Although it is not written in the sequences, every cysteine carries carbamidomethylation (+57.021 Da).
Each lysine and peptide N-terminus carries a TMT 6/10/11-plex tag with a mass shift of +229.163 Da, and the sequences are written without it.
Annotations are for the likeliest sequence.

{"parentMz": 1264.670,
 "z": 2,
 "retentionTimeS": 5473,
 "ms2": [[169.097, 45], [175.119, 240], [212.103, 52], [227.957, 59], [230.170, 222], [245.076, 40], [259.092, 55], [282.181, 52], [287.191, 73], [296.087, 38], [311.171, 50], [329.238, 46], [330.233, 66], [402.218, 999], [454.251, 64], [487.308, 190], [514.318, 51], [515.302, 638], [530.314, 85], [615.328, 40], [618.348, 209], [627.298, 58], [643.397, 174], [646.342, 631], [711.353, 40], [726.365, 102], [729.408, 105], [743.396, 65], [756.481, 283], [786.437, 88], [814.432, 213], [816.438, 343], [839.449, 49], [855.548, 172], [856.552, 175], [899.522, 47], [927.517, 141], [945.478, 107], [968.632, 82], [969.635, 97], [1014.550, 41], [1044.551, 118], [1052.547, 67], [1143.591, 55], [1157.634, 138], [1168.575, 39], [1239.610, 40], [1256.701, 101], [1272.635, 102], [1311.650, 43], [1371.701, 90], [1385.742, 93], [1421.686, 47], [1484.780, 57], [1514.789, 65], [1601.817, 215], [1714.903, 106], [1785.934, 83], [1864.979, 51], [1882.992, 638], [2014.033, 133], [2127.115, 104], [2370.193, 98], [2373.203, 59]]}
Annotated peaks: 169.097 int(PA), 175.119 y1, 212.103 int(PN), 230.170 intact tag, 259.092 int(EE), 282.181 int(PAL), 287.191 b1, 311.171 int(PNV), 402.218 b2, 487.308 a3, 515.302 b3, 615.328 y5-NH3, 618.348 a4, 627.298 int(PALSEE), 646.342 b4, 729.408 y6, 743.396 b5, 786.437 a6, 814.432 b6, 816.438 y7, 899.522 a7, 927.517 b7, 945.478 y8, 1014.550 b8, 1044.551 y9, 1143.591 b9, 1157.634 y10, 1256.701 y11, 1272.635 b10, 1371.701 b11, 1385.742 y12, 1484.780 b12, 1514.789 y13, 1601.817 y14, 1714.903 y15, 1785.934 y16, 1864.979 y17-H2O, 1882.992 y17, 2014.033 y18, 2127.115 y19
Proposed peptides: {"GDIMPALSEEVIVESPNVIMR": "99%"}
PTMs: only the fixed ones
Monoisotopic mass: 2527.3229 Da
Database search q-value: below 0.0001
Source protein: GH22837p (neo, Q9VAG2)
Taxon: Drosophila melanogaster
Measured neutral mass: 2527.325 Da
Order not shown by the fragments: P16-M20

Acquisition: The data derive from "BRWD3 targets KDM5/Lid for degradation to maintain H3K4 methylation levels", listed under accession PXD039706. The sample derives from Drosophila melanogaster. Experimental condition: material: embryos; time: 18-24 h after egg laying; extract: anti-HA immunoprecipitation; mixed conditions: BRWD3-HA IP and Oregon-R control IP, 3 replicates each. Protease: trypsin. Instrument: Orbitrap Fusion, HCD.